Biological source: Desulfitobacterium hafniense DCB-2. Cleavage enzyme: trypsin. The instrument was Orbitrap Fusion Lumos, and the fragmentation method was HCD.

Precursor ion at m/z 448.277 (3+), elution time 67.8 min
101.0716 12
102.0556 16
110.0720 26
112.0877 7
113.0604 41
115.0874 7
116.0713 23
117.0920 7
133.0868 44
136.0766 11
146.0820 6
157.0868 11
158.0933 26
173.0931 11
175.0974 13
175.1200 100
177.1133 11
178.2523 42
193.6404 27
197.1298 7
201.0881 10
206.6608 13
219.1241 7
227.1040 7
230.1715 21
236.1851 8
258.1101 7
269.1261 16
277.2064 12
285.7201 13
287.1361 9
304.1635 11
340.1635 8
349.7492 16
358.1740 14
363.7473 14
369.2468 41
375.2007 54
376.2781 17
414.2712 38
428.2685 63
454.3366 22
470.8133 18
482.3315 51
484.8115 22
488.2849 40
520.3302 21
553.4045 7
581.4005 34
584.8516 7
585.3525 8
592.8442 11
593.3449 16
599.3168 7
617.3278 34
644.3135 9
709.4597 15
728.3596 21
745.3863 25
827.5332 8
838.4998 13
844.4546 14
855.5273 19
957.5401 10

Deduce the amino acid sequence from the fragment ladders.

Precursor at m/z 448.277 and 3+, hence neutral mass 1341.809 Da.

y-ion ladder, read starting at the C-terminus, from H2O plus a proton (19.018):
y1 175.1200: +156.1022 = R
y2 304.1635: +129.0435 = E
y3 375.2007: +71.0372 = A
y4 488.2849: +113.0842 = L/I
y5 617.3278: +129.0429 = E
y6 745.3863: +128.0585 = Q
y7 844.4546: +99.0683 = V
y8 957.5401: +113.0855 = L/I
The gap from the last y ion to the whole peptide (MH+) is 385.28, which corresponds to R with the terminal +229.16

Assigned peptide [TMT6plex]-RLVQEIAER, theoretical mass 1341.793 Da. Caveat: nothing in these steps tells L from I.

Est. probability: 0.99
Peak assignments: 101.0716 imm(Q), 102.0556 imm(E), 112.0877 imm(R-NH3), 158.0933 y1-NH3, 173.0931 int(AE-CO), 175.1200 y1, 193.6404 b1++, 201.0881 int(AE), 230.1715 intact tag, 258.1101 int(QE), 287.1361 y2-NH3, 304.1635 y2, 358.1740 y3-NH3, 363.7473 b4++, 375.2007 y3, 428.2685 b5++, 482.3315 b2-NH3, 484.8115 b6++, 488.2849 y4, 520.3302 b7++, 581.4005 b3-NH3, 584.8516 b8++, 585.3525 b8++ 13C, 599.3168 y5-H2O, 617.3278 y5, 709.4597 b4-NH3, 728.3596 y6-NH3, 745.3863 y6, 827.5332 a5, 838.4998 b5-NH3, 844.4546 y7, 855.5273 b5, 957.5401 y8